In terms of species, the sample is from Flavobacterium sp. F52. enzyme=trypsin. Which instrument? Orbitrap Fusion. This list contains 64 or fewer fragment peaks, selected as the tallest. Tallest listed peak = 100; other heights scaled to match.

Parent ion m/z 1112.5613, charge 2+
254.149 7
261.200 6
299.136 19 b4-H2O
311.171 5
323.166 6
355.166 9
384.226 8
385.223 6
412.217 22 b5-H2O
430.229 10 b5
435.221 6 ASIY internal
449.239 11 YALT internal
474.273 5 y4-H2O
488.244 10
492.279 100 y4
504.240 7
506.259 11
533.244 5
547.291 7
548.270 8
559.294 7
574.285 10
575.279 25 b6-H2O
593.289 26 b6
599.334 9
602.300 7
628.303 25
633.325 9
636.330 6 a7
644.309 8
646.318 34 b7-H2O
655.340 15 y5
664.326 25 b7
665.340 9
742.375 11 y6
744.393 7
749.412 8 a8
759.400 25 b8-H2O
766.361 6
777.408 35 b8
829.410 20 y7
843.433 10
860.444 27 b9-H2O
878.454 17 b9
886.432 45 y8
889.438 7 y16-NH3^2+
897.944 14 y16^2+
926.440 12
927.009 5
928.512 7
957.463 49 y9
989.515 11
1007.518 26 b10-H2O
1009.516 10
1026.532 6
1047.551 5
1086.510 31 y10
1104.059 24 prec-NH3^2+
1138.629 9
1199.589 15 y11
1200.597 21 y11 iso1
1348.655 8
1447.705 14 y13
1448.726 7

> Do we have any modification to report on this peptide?
The answer is no.

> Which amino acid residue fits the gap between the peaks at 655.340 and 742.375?
The difference is 87.035, which corresponds to serine (S), residue mass 87.032.

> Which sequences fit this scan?
ASASIYALTFLEAGSSYPTFK
Probability correct: 99%

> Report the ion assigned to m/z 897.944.
For m/z 897.944, the assignment is y16^2+: the last 16 residues (YALTFLEAGSSYPTFK), charge 2+.

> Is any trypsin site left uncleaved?
No.

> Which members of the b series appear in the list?
b5, b6, b7, b8 and b9.